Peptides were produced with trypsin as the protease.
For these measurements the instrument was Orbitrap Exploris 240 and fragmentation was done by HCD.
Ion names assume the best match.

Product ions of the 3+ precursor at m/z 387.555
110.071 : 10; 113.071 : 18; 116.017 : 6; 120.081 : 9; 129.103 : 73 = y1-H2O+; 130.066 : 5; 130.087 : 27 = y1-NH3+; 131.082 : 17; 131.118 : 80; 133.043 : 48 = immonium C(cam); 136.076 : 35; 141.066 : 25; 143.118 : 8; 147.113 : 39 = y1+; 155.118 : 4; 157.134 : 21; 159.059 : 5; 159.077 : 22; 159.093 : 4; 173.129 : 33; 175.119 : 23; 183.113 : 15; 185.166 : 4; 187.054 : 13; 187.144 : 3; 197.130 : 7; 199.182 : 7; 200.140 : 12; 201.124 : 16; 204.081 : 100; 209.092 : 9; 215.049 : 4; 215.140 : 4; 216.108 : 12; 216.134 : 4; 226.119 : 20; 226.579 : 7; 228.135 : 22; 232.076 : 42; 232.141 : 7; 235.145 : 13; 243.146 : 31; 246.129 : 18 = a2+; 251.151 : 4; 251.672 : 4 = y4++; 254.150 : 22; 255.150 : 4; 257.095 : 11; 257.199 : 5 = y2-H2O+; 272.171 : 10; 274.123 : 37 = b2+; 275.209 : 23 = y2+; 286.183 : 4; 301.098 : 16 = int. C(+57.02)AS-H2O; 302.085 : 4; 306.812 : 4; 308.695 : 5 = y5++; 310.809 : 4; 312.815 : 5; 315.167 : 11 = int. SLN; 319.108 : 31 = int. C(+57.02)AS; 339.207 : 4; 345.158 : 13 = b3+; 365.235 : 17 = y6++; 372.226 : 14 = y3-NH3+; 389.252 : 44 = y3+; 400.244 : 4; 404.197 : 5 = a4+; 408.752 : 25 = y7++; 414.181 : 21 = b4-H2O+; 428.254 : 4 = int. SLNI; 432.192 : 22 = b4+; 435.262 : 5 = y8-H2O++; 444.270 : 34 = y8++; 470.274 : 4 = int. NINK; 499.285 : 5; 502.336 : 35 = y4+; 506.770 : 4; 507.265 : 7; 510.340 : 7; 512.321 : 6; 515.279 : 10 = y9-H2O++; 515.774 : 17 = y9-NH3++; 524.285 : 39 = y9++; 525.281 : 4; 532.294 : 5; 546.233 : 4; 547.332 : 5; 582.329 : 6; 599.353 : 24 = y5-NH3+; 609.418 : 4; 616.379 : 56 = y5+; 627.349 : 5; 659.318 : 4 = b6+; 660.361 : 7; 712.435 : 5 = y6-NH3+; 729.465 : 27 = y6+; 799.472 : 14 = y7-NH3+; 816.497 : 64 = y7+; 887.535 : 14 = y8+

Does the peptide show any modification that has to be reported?
Affirmative: carbamidomethylation on C2.

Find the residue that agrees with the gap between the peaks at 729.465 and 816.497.
Observed 87.032, residue mass 87.032, matched to serine (S).

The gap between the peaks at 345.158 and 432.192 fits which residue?
The match is serine (S): gap 87.034, residue mass 87.032.

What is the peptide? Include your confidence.
LC(+57.02)ASLNINKK
Confidence in the match: secure
Runners-up: n/a

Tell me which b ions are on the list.
b2, b3, b4 and b6.

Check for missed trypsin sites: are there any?
1, after K9.